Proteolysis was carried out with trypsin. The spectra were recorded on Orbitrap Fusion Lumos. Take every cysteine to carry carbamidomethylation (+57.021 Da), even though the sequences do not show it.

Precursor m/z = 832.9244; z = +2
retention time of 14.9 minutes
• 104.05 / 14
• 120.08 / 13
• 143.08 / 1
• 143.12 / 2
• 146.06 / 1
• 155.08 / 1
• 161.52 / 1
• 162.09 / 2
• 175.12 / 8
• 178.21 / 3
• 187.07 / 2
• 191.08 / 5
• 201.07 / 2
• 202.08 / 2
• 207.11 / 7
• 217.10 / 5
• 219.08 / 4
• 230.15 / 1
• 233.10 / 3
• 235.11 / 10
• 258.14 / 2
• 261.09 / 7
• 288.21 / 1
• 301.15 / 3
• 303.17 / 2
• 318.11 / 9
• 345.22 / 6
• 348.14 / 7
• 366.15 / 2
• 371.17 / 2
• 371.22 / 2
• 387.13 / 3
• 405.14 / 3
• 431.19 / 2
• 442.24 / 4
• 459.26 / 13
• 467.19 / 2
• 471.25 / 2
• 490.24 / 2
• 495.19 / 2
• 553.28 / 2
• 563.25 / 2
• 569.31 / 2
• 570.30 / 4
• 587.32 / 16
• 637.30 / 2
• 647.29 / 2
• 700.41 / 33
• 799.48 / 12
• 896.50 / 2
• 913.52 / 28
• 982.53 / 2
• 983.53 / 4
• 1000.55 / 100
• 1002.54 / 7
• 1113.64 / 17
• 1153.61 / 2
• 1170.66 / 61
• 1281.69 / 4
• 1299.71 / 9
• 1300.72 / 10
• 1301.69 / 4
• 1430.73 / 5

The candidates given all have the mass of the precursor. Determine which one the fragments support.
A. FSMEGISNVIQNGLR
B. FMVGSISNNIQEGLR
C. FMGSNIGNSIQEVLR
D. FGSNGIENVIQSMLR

A: FSMEGISNVIQNGLR.

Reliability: secure
Fragment assignments:
104.05  immonium M
120.08  immonium F
175.12  y1
187.07  internal EG
191.08  internal SM-CO
201.07  internal SM-H2O
202.08  internal SN
207.11  a2
217.10  b2-H2O
219.08  internal SM
233.10  internal ME-CO
235.11  b2
258.14  internal GIS
261.09  internal ME
288.21  y2
301.15  internal SNV
318.11  internal MEG
345.22  y3
348.14  b3-H2O
366.15  b3
405.14  internal SMEG
431.19  internal MEGI
442.24  y4-NH3
459.26  y4
467.19  a4
495.19  b4
570.30  y5-NH3
587.32  y5
647.29  b6-H2O
700.41  y6
799.48  y7
896.50  y8-NH3
913.52  y8
982.53  y9-H2O
983.53  y9-NH3
1000.55  y9
1113.64  y10
1170.66  y11
1281.69  y12-H2O
1299.71  y12
1430.73  y13